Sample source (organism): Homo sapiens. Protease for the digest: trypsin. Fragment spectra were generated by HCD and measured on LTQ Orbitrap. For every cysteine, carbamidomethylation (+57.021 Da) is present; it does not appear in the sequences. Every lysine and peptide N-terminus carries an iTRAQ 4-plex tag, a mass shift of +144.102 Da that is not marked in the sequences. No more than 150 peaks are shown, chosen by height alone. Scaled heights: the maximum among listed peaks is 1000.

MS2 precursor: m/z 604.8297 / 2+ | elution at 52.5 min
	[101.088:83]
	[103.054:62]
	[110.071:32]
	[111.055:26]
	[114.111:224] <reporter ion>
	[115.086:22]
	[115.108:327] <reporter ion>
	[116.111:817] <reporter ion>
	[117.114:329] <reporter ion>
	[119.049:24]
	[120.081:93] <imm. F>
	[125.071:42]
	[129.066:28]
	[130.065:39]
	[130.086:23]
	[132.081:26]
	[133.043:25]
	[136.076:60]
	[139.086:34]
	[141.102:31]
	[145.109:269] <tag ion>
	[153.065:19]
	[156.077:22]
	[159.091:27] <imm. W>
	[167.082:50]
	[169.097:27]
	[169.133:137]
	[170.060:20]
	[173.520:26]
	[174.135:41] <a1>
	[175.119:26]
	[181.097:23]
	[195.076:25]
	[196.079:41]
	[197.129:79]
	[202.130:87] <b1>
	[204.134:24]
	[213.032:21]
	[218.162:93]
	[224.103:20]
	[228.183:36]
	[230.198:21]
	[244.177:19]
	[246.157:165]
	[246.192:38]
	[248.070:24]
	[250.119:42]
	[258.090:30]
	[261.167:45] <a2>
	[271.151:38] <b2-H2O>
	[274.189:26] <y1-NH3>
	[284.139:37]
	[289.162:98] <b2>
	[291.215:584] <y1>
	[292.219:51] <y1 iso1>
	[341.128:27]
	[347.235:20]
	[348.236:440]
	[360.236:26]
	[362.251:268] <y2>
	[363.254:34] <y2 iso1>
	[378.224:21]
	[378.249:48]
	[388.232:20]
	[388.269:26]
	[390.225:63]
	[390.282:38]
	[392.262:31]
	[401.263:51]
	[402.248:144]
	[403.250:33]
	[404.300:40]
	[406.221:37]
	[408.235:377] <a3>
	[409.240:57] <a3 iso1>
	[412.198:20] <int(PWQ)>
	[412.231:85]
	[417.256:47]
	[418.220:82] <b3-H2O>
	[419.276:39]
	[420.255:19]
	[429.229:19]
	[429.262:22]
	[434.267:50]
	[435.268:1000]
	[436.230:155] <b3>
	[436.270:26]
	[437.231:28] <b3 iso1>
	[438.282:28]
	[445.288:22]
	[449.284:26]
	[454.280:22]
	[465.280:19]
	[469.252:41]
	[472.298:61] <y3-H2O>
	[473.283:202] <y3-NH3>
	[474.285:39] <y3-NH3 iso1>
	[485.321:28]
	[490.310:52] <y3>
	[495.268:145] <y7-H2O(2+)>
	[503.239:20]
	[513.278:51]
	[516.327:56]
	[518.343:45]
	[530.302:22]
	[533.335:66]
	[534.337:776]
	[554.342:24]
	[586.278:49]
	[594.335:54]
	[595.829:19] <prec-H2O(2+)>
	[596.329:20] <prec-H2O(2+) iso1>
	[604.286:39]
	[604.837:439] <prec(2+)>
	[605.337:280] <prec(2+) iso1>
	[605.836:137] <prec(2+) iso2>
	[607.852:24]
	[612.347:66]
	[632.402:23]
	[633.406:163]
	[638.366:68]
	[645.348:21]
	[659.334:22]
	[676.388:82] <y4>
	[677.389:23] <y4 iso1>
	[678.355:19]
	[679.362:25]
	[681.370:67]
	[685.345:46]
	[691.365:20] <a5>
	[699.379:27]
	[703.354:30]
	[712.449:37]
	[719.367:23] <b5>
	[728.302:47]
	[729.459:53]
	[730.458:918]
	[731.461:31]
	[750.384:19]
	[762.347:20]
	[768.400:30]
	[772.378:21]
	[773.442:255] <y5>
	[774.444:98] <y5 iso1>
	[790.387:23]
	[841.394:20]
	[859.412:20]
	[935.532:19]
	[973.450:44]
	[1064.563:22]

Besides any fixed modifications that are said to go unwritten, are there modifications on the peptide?
No, none to report.

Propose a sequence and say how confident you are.
GSFPWQAK (strong)

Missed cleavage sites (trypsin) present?
It has none.

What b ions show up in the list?
b1, b2, b3 and b5.

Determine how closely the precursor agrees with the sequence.
Theoretical m/z = 604.8369, thus error = -12.0 ppm.

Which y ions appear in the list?
y1, y2, y3, y4 and y5.